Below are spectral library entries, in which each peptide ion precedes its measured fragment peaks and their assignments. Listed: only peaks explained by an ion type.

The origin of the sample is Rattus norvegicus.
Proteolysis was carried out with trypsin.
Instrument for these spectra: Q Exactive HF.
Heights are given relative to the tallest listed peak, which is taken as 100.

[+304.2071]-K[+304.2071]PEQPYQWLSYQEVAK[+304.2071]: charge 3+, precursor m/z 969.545
305.214	8	whole tag
389.182	6	int QPY
451.320	26	y1+
522.357	36	y2+
621.426	23	y3+
709.522	7	a1+
737.517	50	b1+
750.468	24	y4+
861.501	8	y5-NH3+
878.526	19	y5+
963.612	13	b3+
1041.590	16	y6+
1063.675	9	a4+
1091.671	54	b4+
1128.622	35	y7+
1241.707	14	y8+
1323.792	13	a6+
1351.787	32	b6+
1427.787	8	y9+
1451.851	18	a7+
1479.845	100	b7+
1637.929	22	a8+
1665.924	42	b8+
1779.008	28	b9+
1848.028	19	b10-H2O+
1866.040	14	b10+
2011.094	7	b11-H2O+
2286.205	6	b13+
Match confidence: almost certain, 99%

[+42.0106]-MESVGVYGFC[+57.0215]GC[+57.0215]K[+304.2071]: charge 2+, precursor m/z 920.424
120.081	33	imm F
136.076	24	imm Y
146.063	13	a1+
174.058	28	b1+
244.129	9	int SVG
303.101	31	b2+
305.214	11	whole tag
372.122	85	b3-H2O+
373.171	10	int ESVG
390.133	48	b3+
451.320	41	y1+
461.206	10	a4+
471.191	71	b4-H2O+
489.201	30	b4+
528.214	9	b5-H2O+
546.223	83	b5+
611.351	23	y2+
645.292	10	b6+
668.372	66	y3+
828.403	78	y4+
975.471	32	y5+
1032.493	100	y6+
1195.555	91	y7+
1351.648	36	y9+
Match confidence: almost certain, 99%

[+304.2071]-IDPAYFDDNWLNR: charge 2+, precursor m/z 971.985
136.076	3	imm Y
159.092	4	imm W
175.119	6	y1+
272.135	3	y2-NH3+
305.214	7	whole tag
390.304	7	a1+
418.298	13	b1+
533.325	33	b2+
588.325	3	y4+
685.342	4	y5-NH3+
701.416	5	b4+
702.368	32	y5+
817.395	21	y6+
864.478	5	b5+
932.420	3	y7+
1079.491	5	y8+
1126.575	2	b7+
1241.602	3	b8+
1242.553	4	y9+
1355.644	3	b9+
1392.634	2	y11-H2O+
1393.618	5	y11-NH3+
1410.644	100	y11+
1525.671	8	y12+
Match confidence: almost certain, 99%

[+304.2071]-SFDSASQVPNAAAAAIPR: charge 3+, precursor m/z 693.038
120.081	8	imm F
212.103	7	int PN
216.098	5	int SQ
255.145	4	y2-NH3+
272.172	7	y2+
283.140	7	int PNA
305.214	13	whole tag
392.247	4	b1+
527.330	6	y5+
539.317	4	b2+
598.367	10	y6+
654.342	18	b3+
669.405	10	y7+
723.363	21	b4-H2O+
740.441	11	y8+
741.374	23	b4+
794.400	7	b5-H2O+
812.411	16	b5+
854.483	11	y9+
881.432	14	b6-H2O+
899.442	11	b6+
951.537	100	y10+
999.506	4	a7+
1009.491	7	b7-H2O+
1027.501	18	b7+
1050.605	5	y11+
1126.570	7	b8+
1223.620	4	b9+
Match confidence: almost certain, 99%

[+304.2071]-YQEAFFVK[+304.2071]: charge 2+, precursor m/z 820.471
305.214	59	whole tag
451.320	100	y1+
468.278	60	b1+
550.388	46	y2+
596.336	38	b2+
697.457	63	y3+
725.379	63	b3+
796.416	82	b4+
844.525	56	y4+
915.559	43	y5+
943.484	92	b5+
1044.605	30	y6+
1090.553	89	b6+
1172.664	36	y7+
1189.621	77	b7+
Match confidence: almost certain, 99%